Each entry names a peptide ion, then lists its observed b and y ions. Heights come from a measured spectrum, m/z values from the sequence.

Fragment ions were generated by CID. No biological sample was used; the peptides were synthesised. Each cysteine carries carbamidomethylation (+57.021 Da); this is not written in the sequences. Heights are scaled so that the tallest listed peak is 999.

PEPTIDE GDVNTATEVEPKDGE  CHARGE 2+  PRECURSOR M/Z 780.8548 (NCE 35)
386.1670	20	b4
448.2038	20	y4
487.2147	60	b5
502.2326	10	y9++
545.2566	999	y5
558.2518	50	b6
588.2750	30	y11++
645.2964	20	y12++
659.2995	20	b7
674.2991	480	y6
678.8175	50	b13++
694.8306	90	y13++
707.3282	120	b14++
752.3441	80	y14++
773.3676	200	y7
887.4105	240	b9
902.4102	100	y8
1003.4578	210	y9
1016.4531	490	b10
1074.4950	130	y10
1113.5059	10	b11
1175.5426	40	y11
1241.6008	20	b12
1289.5856	30	y12
1356.6278	20	b13

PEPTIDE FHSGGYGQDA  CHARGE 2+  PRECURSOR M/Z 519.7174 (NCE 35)
205.0819	200	y2
285.1346	90	b2
333.1405	10	y3
372.1666	50	b3
390.1619	110	y4
417.6801	80	b8++
429.1881	10	b4
475.1936	999	b9++
486.2096	80	b5
610.2467	20	y6
649.2729	270	b6
667.2682	30	y7
706.2944	80	b7
754.3002	60	y8
834.3529	420	b8
949.3799	40	b9

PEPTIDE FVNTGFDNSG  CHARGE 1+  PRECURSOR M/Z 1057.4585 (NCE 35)
462.2347	30	b4
519.2562	20	b5
539.2096	50	y5
596.2311	110	y6
666.3246	230	b6
697.2787	500	y7
781.3515	180	b7
811.3217	20	y8
895.3945	170	b8
982.4265	999	b9

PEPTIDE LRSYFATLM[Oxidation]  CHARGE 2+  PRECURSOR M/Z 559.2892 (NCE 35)
166.0532	150	y1
270.1924	40	b2
279.1373	230	y2
357.2245	120	b3
369.7003	20	b6++
380.1850	260	y3
420.2242	30	b7++
451.2221	170	y4
476.7662	110	b8++
502.7471	140	y8++
520.2878	140	b4
598.2905	90	y5
667.3562	280	b5
738.3933	519	b6
761.3538	30	y6
839.4410	420	b7
848.3859	90	y7
952.5251	999	b8

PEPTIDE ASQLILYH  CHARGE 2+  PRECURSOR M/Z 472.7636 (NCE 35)
156.0768	353	y1
319.1401	881	y2
432.2242	999	y3
437.2451	529	y7++
513.3031	353	b5
626.3872	646	b6
789.4505	235	b7

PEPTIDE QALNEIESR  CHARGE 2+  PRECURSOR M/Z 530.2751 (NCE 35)
262.1510	500	y2
391.1936	999	y3
430.7273	200	y7++
504.2776	999	y4
633.3203	400	y5
747.3632	500	y6
860.4472	300	y7

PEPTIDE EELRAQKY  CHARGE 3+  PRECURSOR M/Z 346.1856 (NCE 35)
182.0812	20	y1
310.1761	40	y2
333.1901	999	y5++
389.7321	150	y6++
438.2347	60	y3
509.2718	110	y4

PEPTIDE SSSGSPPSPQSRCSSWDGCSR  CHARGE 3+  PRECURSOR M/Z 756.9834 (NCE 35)
406.1569	30	b5
479.2031	30	y4
594.2300	20	y5
679.2722	20	y11++
687.2944	40	b8
745.3204	90	b15++
780.3093	20	y6
791.8279	90	y13++
835.3439	20	y14++
838.3601	10	b16++
867.3414	10	y7
883.8703	120	y15++
895.8735	20	b17++
932.3967	999	y16++
975.9127	70	y17++
1004.3996	90	b19++
1047.9156	80	b20++

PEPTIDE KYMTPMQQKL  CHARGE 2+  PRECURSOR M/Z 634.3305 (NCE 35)
260.1969	140	y2
292.1656	110	b2
372.7073	20	y6++
388.2554	70	y3
423.2061	230	b3
440.7064	30	b7++
488.7513	60	y8++
504.7357	30	b8++
516.3140	80	y4
524.2537	659	b4
568.7832	110	b9++
570.2830	180	y9++
621.3065	40	b5
647.3545	20	y5
744.4073	999	y6
752.3470	160	b6
845.4550	579	y7
880.4056	270	b7
976.4954	519	y8
1008.4641	549	b8
1136.5591	40	b9
1139.5587	739	y9

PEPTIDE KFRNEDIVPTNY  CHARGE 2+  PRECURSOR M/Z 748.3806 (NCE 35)
296.1241	60	y2
397.1718	20	y3
432.2718	10	b3
494.2245	539	y4
501.7720	10	b8++
550.2984	10	b9++
593.2930	80	y5
600.8222	40	b10++
657.8437	80	b11++
675.3573	20	b5
706.3770	20	y6
790.3842	70	b6
903.4683	90	b7
1002.5367	999	b8
1367.6591	20	y11

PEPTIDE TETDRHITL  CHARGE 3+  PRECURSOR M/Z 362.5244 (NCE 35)
132.1019	80	y1
231.0975	120	b2
233.1496	100	y2
320.2005	60	y5++
346.2336	10	y3
370.6697	50	b6++
427.2118	100	b7++
428.2378	999	y7++
447.1722	30	b4
477.7356	350	b8++
492.7591	260	y8++
740.3322	30	b6